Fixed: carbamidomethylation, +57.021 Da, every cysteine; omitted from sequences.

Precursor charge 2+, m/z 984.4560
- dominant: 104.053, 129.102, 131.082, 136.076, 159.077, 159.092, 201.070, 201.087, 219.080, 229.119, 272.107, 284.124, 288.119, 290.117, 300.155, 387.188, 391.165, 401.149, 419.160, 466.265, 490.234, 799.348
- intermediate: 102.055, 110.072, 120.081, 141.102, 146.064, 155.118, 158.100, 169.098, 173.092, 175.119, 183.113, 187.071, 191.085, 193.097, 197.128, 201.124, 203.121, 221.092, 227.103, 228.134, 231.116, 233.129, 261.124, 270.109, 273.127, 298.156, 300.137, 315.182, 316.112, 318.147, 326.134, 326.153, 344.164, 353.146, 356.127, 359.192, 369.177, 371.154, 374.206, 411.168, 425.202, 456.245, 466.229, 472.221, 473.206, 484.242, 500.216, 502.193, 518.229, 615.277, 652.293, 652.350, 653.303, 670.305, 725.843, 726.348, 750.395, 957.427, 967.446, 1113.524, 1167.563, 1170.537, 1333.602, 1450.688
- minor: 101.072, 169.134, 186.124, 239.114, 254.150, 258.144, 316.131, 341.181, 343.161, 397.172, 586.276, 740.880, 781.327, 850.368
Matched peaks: 466.265 is y4 | 652.350 is y5 | 967.446 is y8 | 1167.563 is y10 | 1450.688 is y13 | 725.843 is y13^2+ | 219.080 is b2 | 290.117 is b3 | 419.160 is b4 | 518.229 is b5 | 615.277 is b6 | 201.070 is b2-18 | 272.107 is b3-18 | 401.149 is b4-18 | 500.216 is b5-18 | 191.085 is a2 | 391.165 is a4 | 490.234 is a5 | 258.144 is int SLG | 270.109 is int SAE-18 | 284.124 is int PAD | 288.119 is int SAE | 300.155 is int AEV | 316.112 is int GEE | 371.154 is int PADS | 387.188 is int SAEV | 484.242 is int PADSL | 502.193 is int GEEW | 102.055 is imm E | 104.053 is imm M | 136.076 is imm Y | 159.092 is imm W | 726.348 is y13^2+ iso1
Interpretation: MSAEVPADSLGEEWKGYV, 99%
Monoisotopic mass: 1966.8982 Da; Explained intensity: 54%; Bonds covered: 9 of 17; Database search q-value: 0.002; Neutral mass: 1966.897 Da; Cleavage: one end was not made by the enzyme; Order not shown by the fragments: M1-S2, A7-D8, S9-L10, G11-E13, K15-V18

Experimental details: Species sampled: Macrostomum lignano. The sample: strain: DV1. Proteolytic enzyme: trypsin. The peptide ions were fragmented by HCD; the mass spectrometer was Q Exactive.